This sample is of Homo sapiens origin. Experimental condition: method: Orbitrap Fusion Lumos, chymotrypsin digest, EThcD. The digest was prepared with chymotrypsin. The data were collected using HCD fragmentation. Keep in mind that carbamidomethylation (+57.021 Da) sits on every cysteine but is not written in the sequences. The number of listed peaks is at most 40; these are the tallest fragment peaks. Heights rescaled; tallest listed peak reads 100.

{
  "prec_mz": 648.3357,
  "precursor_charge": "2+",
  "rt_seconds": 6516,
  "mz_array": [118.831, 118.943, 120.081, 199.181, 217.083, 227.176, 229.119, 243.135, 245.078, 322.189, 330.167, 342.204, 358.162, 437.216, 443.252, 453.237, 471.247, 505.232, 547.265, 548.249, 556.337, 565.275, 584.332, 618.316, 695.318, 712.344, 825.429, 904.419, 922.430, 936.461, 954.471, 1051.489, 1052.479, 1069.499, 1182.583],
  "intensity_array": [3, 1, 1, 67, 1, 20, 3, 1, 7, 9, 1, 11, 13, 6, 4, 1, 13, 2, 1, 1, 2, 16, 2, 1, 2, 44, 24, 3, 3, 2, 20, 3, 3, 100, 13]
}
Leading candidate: IIDELFQDRF [almost certain, 99%]
Modifications: none; Monoisotopic mass: 1294.6558 Da; Mass error: +0.8 ppm; Share of listed intensity explained: 97%; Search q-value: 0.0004; Observed mass: 1294.657 Da; Cleavage: one end was not made by the enzyme
Annotated peaks: 120.081 Imm-F, 199.181 a2, 217.083 internal DE-CO, 227.176 b2, 229.119 internal ID, 243.135 internal EL, 245.078 internal DE, 322.189 y2, 342.204 b3, 358.162 internal IDE, 437.216 y3, 443.252 a4, 453.237 b4-H2O, 471.247 b4, 505.232 internal DELF, 547.265 y4-H2O, 548.249 y4-NH3, 556.337 a5, 565.275 y4, 584.332 b5, 695.318 y5-NH3, 712.344 y5, 825.429 y6, 936.461 y7-H2O, 954.471 y7, 1051.489 y8-H2O, 1052.479 y8-NH3, 1069.499 y8, 1182.583 y9